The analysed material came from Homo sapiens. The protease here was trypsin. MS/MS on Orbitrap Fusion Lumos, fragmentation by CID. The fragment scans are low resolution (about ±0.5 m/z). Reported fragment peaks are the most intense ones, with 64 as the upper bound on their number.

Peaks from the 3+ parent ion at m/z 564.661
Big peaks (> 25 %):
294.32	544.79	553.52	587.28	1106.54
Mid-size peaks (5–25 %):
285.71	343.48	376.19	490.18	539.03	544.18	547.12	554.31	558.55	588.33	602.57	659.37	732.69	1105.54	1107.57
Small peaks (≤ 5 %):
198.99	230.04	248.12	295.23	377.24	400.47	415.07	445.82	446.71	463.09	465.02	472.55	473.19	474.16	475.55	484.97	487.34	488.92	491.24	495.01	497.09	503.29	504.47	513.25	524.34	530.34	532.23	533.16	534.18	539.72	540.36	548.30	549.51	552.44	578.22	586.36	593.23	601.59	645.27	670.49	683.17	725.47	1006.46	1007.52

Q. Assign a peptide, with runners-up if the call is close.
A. LDFLRPYTVPNK[TMT6plex]
ID confidence: very strong
Runners-up: -

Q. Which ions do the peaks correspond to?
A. [(294.32, "y3^2"), (553.52, "b9^2"), (587.28, "y3"), (544.79, "b9-NH3^2 or b9-H2O^2"), (588.33, "y3 M+1"), (1105.54, "b9"), (490.18, "y2"), (376.19, "y1"), (377.24, "y1 M+1"), (524.34, "y7^2"), (491.24, "y2 M+1"), (473.19, "y2-NH3"), (1006.46, "b8"), (645.27, "b5")]

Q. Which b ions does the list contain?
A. b5, b8 and b9.

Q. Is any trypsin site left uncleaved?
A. None present.

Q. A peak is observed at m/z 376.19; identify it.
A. That peak, m/z 376.19, is y1: the last residue (K), charge 1+.